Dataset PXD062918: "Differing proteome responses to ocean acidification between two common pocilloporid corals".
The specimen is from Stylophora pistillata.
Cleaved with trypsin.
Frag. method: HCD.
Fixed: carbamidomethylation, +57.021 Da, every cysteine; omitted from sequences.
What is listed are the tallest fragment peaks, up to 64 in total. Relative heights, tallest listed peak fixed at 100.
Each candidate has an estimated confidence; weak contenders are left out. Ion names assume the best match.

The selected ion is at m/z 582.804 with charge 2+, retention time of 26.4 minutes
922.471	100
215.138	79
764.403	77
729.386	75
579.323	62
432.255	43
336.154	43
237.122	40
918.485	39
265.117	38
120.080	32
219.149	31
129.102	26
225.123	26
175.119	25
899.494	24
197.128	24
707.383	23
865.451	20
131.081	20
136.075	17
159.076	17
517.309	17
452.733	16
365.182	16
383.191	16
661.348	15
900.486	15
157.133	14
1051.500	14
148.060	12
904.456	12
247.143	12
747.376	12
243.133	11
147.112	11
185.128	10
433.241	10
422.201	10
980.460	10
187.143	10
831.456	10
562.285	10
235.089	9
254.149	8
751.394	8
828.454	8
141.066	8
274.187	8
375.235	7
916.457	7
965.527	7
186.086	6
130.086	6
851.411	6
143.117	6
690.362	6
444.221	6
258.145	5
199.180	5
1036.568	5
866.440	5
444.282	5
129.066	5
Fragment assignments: y(1) +R = 175.12; y(2) +V = 274.19; y(3) +T = 375.24; y(4) +G = 432.26; y(5) +F = 579.32; y(6) +Q = 707.38; y(7) +G = 764.40; y(8) +T = 865.45; y(9) +G = 922.47; b(2) +EL = 243.13; y(6)-NH3 = 690.36; y(7)-NH3 = 747.38; y(9)-H2O = 904.46; y(9)-H2O 2+ = 452.73; b(2)-H2O = 225.12; b(4)-H2O = 383.19; a(2) = 215.14; int(GT-CO) = 131.08; int(GT-H2O) = 141.07; int(GT) = 159.08; int(GQ) = 186.09; int(GTV) = 258.15; Imm-F = 120.08
Potential peptides:
1. ELGTGQFGTVR	confident
Mods: none
Chemical formula: C50H81N15O17
Calculated mass: 1163.5935 Da
Share of listed intensity explained: 49%
Bond coverage: 9 of 10
Protein: non-specific protein-tyrosine kinase (Btk29A, A0A2B4S0Y1)
Residues: 105-115
Neutral mass: 1163.593 Da
Probable second peptide in the scan: VFSGLVETGQK (2+), giving y(1) = 147.11; b(2) = 247.14; y(4) = 433.24; y(5) = 562.29; y(6) = 661.35; y(8) = 831.46; y(9) = 918.49